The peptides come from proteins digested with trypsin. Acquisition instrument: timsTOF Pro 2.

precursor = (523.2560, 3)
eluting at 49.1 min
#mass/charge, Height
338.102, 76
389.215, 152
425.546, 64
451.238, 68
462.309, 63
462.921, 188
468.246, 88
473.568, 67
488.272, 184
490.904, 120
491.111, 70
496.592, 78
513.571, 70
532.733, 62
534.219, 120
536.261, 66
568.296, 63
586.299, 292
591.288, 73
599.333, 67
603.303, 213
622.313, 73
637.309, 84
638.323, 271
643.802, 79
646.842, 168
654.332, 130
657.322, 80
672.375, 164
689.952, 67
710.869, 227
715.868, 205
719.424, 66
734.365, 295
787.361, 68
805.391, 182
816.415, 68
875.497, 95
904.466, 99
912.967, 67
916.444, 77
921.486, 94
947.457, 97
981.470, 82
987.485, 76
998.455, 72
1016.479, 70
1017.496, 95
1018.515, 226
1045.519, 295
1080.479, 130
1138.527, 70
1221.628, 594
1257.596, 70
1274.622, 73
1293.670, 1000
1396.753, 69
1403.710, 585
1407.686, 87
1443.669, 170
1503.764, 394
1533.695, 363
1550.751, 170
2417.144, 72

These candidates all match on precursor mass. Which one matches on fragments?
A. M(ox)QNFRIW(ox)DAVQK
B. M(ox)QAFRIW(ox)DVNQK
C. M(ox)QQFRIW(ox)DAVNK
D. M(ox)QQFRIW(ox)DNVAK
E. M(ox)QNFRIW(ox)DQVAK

B, peptide M(ox)QAFRIW(ox)DVNQK.

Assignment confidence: 0.90
Peak assignments:
y3: 389.215
y5: 603.303
y10-NH3++: 638.323
y10++: 646.842
y11++: 710.869
y6-H2O: 787.361
y6: 805.391
b7-H2O: 947.457
b8: 1080.479
y9: 1221.628
y11-NH3: 1403.710